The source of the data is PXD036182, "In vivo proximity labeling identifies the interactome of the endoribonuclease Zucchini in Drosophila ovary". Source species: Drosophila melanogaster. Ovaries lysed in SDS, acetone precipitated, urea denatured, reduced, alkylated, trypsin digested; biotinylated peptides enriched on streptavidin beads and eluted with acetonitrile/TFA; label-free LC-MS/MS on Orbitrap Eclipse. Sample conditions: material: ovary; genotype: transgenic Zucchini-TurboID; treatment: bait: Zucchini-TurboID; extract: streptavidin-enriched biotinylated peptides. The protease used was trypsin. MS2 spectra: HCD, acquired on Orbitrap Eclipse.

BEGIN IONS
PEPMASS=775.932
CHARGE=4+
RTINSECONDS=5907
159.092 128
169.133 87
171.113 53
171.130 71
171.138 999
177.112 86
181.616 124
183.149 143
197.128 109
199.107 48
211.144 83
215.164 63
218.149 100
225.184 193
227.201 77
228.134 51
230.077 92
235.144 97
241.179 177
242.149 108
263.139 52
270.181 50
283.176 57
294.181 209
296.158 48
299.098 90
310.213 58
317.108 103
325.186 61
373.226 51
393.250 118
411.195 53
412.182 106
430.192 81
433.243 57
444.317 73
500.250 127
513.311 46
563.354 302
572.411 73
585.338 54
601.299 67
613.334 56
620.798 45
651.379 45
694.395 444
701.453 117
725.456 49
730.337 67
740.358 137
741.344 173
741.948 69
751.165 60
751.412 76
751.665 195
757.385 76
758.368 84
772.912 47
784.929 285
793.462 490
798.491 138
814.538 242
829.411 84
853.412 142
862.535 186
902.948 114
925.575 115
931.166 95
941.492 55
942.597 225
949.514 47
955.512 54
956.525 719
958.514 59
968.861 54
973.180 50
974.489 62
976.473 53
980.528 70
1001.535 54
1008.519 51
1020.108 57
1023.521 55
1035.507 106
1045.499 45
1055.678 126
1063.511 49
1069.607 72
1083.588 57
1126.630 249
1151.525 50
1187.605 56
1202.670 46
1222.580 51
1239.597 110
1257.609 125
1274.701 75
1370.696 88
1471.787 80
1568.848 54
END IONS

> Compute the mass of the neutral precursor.
Subtract 1.00728 from the m/z and multiply the result by 4: 3099.699 Da.

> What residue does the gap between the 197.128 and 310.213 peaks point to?
Spacing 113.085 -> leucine or isoleucine (L/I), residue mass 113.084.

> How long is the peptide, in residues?
Residues: 26.

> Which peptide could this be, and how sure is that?
VPLNEFEFSWQKIADIQLQLEKLIAK - 0.99

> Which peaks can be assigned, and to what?
159.09 imm(W), 169.13 a2, 197.13 b2, 218.15 y2, 310.21 b3, 325.19 PLN internal, 444.32 y4, 572.41 y5, 601.30 PLNEF internal, 701.45 y6, 730.34 PLNEFE internal, 741.95 y13^2, 751.17 y25^4, 751.41 y25^4 iso1, 751.67 y25^4 iso2, 798.49 y14^2, 814.54 y7, 829.41 b7, 862.54 y15^2, 902.95 b15^2, 925.58 y8-17, 931.17 y23^3, 942.60 y8, 968.86 y24^3, 976.47 b8, 1023.52 b17^2, 1035.51 a9, 1045.50 b9-18, 1055.68 y9, 1063.51 b9, 1274.70 y21^2